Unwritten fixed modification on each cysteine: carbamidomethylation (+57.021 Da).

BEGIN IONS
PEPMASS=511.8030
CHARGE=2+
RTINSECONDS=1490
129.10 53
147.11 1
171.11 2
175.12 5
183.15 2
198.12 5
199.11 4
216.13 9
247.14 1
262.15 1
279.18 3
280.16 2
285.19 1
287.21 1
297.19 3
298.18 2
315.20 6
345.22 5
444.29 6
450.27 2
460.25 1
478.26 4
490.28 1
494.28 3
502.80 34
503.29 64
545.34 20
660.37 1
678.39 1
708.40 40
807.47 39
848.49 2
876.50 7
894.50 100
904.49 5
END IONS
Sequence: KSVYTVGLR - confident, 99%
PTMs: none; Matched intensity: 83%; Measured neutral mass: 1021.591 Da
Peak annotations: 171.11 [int. GL], 175.12 [y1], 198.12 [b2-H2O], 199.11 [b2-NH3], 216.13 [b2], 287.21 [a3], 297.19 [b3-H2O], 298.18 [b3-NH3], 315.20 [b3], 345.22 [y3], 444.29 [y4], 450.27 [a4], 460.25 [b4-H2O], 478.26 [b4], 502.80 [precursor-H2O(2+)], 503.29 [precursor-NH3(2+)], 545.34 [y5], 660.37 [b6-H2O], 678.39 [b6], 708.40 [y6], 807.47 [y7], 848.49 [b8], 876.50 [y8-H2O], 894.50 [y8]

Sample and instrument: The technique used to fragment the peptides was HCD. Sample: chemically synthesised peptides.